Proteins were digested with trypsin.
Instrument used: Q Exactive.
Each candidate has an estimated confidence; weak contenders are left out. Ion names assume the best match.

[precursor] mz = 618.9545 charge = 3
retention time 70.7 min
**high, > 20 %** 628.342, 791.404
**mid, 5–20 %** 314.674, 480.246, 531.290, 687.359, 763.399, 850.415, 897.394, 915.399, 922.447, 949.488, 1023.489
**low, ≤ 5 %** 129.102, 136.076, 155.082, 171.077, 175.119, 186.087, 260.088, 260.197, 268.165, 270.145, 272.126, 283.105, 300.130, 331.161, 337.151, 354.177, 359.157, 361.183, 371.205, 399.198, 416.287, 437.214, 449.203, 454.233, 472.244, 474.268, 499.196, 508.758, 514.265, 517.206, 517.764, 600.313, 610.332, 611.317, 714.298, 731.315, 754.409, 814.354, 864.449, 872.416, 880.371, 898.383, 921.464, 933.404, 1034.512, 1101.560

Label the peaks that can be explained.
Y immonium 136.076; internal-PG 155.082; y(1) 175.119; b(2) 186.087; internal-PGI 268.165; b(3)-NH3 283.105; b(3) 300.130; y(6)²⁺ 314.674; y(3) 361.183; a(4) 371.205; b(4) 399.198; internal-PGIAD 454.233; y(4) 474.268; y(5)-NH3 514.265; y(5) 531.290; y(6)-H2O 610.332; y(6)-NH3 611.317; y(6) 628.342; b(8) 731.315; y(7) 791.404; b(9)-H2O 814.354; b(10)-H2O 915.399; y(8) 922.447; b(10) 933.404; y(9) 1023.489

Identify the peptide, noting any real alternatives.
ANNVMSGGTTMYPGIADR (confident)